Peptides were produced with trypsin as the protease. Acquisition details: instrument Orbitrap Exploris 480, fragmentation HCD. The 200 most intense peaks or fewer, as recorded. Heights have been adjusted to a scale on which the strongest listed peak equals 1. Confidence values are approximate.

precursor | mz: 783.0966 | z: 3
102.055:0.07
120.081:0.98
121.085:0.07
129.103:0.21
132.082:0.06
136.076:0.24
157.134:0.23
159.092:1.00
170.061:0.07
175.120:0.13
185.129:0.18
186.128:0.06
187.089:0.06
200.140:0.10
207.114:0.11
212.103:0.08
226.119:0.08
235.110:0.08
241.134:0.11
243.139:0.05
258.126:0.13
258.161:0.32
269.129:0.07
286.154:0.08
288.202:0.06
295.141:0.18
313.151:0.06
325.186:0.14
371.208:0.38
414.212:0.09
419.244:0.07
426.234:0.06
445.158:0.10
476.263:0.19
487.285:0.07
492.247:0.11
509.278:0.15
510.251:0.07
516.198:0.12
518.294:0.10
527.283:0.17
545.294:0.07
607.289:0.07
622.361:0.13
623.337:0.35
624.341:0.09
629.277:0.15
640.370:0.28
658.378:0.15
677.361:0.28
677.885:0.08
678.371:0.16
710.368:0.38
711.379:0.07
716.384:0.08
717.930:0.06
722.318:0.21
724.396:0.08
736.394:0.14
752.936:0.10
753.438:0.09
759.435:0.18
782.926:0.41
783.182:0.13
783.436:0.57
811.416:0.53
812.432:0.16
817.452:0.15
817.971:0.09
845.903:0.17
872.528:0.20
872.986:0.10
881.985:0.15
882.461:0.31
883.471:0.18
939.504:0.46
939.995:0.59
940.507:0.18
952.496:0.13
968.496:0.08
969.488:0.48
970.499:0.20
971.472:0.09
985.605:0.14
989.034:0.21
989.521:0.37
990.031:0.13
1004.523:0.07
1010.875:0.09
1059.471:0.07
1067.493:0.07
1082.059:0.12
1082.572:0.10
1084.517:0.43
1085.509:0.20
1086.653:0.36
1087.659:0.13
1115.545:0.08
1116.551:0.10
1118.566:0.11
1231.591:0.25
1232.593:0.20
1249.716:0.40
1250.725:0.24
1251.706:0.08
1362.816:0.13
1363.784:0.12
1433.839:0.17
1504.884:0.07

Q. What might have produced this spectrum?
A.
* LAWVDEEAALYTIIQLENKK | fairly confident, 90%

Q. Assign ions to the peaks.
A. 518.29 is y4, 759.44 is y6, 872.53 is y7, 985.61 is y8, 1086.65 is y9, 1249.72 is y10, 1362.82 is y11, 1433.84 is y12, 1504.88 is y13, 752.94 is y13++, 817.45 is y14++, 881.99 is y15++, 939.50 is y16++, 989.03 is y17++, 1082.06 is y18++, 185.13 is b2, 371.21 is b3, 129.10 is y1-H2O, 872.99 is y15-H2O++, 157.13 is a2, 445.16 is DEEA internal, 102.06 is imm. E, 136.08 is imm. Y, 159.09 is imm. W, 753.44 is y13++ 13C, 1087.66 is y9 13C, 1250.73 is y10 13C

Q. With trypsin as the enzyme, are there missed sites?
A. 1 (after K19).